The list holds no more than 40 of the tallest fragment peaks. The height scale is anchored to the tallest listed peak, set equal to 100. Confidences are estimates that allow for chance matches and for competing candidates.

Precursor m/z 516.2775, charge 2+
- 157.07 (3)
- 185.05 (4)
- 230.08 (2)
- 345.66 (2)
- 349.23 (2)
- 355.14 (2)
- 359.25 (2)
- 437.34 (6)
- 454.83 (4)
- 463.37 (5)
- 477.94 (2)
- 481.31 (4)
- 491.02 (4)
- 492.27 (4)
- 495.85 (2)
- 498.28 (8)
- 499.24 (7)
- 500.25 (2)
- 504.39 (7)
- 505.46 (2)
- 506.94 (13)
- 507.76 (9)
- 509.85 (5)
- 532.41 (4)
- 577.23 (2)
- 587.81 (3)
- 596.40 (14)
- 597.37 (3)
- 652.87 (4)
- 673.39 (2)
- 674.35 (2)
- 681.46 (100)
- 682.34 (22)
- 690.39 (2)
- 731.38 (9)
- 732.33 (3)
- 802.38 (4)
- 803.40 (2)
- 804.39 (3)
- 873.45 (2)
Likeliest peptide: SAAAGDTVLAR (99%)
Formula: C42H74N14O16; Calculated monoisotopic mass: 1030.5407 Da; Precursor neutral mass: 1030.540 Da
Peak labels:
- 506.94: precursor-H2O(2+)
- 731.38: y7
- 437.34: y9(2+)
- 802.38: y8
- 732.33: y7 13C
- 157.07: y1-H2O
- 873.45: y9
- 673.39: b8
- 803.40: y8 13C
- 230.08: b3
- 359.25: y3

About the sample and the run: Cleavage enzyme: trypsin. Fragmentation used: CID. Fragment masses are of low resolution, good to about 0.5 m/z.